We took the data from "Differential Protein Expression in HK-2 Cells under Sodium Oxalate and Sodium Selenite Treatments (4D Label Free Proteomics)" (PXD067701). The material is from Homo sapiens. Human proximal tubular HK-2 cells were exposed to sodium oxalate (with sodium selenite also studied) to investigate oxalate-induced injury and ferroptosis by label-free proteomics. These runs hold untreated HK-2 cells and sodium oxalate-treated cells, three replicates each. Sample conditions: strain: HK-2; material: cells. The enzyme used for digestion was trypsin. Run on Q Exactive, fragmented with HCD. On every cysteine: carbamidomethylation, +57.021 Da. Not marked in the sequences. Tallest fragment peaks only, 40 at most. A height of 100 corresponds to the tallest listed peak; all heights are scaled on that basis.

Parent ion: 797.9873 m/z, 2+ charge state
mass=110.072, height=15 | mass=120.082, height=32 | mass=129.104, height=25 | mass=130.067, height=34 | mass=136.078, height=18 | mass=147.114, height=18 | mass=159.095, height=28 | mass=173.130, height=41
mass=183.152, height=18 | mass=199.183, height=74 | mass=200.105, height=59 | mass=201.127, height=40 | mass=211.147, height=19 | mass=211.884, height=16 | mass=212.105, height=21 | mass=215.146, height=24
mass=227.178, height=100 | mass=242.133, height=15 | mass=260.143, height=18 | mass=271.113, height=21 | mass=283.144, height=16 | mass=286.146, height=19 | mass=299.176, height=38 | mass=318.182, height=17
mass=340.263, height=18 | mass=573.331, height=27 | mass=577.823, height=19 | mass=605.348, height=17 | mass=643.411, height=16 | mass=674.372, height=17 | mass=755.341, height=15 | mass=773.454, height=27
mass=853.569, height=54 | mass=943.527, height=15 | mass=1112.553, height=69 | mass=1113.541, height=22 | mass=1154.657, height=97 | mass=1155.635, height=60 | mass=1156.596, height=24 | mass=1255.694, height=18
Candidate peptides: {"LLLTPNAVVIVEDAK": "firm, 99%"}
Calculated monoisotopic mass: 1593.9342 Da | Precursor mass error: +16.2 ppm | Protein match: Unconventional myosin-Ic (MYO1C, O00159) | Protein's organism: Homo sapiens | Termini: one end was not made by the enzyme | Residues whose order the peaks leave open: P5-N6, A7-V8, I10-A14
Ion assignments:
| m/z | ion |
|---|---|
| 147.114 | y1 +K |
| 674.372 | y6 |
| 773.454 | y7 +V |
| 943.527 | y9 +AV |
| 1154.657 | y11 +PN |
| 577.823 | y11++ |
| 1255.694 | y12 +T |
| 227.178 | b2 +LL |
| 340.263 | b3 +L |
| 129.104 | y1-H2O |
| 201.127 | y2-NH3 |
| 199.183 | a2 |
| 283.144 | int(PNA) |